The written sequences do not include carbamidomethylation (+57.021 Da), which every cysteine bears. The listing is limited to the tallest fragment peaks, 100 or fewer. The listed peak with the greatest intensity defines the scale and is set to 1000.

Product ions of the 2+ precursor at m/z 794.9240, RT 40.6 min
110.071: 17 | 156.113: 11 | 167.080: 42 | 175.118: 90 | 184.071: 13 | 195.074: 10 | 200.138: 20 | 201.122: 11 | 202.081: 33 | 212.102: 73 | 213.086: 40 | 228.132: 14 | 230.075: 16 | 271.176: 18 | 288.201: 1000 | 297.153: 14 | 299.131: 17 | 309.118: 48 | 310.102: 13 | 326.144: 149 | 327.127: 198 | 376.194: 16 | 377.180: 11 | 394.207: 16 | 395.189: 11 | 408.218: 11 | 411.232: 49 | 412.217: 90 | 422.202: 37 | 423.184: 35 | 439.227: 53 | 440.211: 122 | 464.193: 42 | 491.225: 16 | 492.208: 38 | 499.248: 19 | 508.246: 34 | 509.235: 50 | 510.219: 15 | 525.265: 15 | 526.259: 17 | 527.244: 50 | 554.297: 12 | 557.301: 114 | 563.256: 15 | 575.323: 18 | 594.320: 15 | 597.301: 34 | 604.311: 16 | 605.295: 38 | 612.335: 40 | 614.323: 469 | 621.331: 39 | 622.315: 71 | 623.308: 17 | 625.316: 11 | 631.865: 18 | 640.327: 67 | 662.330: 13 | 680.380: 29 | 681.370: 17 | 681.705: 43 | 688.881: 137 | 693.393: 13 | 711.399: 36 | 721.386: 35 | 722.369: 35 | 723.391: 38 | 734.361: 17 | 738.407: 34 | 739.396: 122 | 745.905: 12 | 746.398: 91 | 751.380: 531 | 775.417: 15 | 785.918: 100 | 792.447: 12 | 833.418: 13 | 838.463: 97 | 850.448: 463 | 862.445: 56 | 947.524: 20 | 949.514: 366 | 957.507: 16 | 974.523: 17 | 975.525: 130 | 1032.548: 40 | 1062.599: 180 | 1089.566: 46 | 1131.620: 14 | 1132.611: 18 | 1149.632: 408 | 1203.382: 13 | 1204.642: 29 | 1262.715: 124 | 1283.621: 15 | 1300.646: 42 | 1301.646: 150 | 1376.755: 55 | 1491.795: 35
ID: PN[+0.9840]NLSLVVHGPGDLR (confidence 99%)
Formula: C69H113N21O22 | Bond coverage: 12 of 14 | From protein: Sorbitol dehydrogenase (SORD, Q00796) | Residues the ladder does not order: P11-D13
Peak annotations:
y_2: 288.201
y_7: 751.380
y_6: 614.323
y_8: 850.448
y_11: 1149.632
y_9: 949.514
b_3: 327.127
y_10: 1062.599
b_13: 1301.646
y_13²⁺: 688.881
b_9: 975.525
y_12: 1262.715
b_4: 440.211
b_7: 739.396
y_5: 557.301
p-H2O²⁺: 785.918
b_8: 838.463
y_14²⁺: 746.398
a_4: 412.217
y_1: 175.118
internal GPG: 212.102
b_6-H2O: 622.315
b_6: 640.327
y_13: 1376.755
b_5: 527.244
b_5-H2O: 509.235
b_3-H2O: 309.118
b_2: 213.086
a_6: 612.335
b_10: 1032.548
b_4-H2O: 422.202
a_7: 711.399
b_7-H2O: 721.386
y_14: 1491.795
b_7-NH3: 722.369
b_4-NH3: 423.184
y_6-NH3: 597.301
internal N[+0.9840]N-CO: 202.081
internal NL-CO: 200.138
a_9: 947.524
a_5: 499.248
y_2-NH3: 271.176
y_12²⁺: 631.865
y_11²⁺: 575.323
y_11-NH3: 1132.611
Imm-H: 110.071
y_7-NH3: 734.361
a_3: 299.131
internal N[+0.9840]N: 230.075
y_7²⁺: 376.194
b_9-H2O: 957.507
b_5-NH3: 510.219
b_13-H2O: 1283.621
y_11-H2O: 1131.620
internal NL: 228.132
b_3-NH3: 310.102
y_8-NH3: 833.418
internal LS: 201.122
b_2-H2O: 195.074

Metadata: organism=Homo sapiens. Cleavage enzyme: trypsin. How were the ions fragmented? By HCD.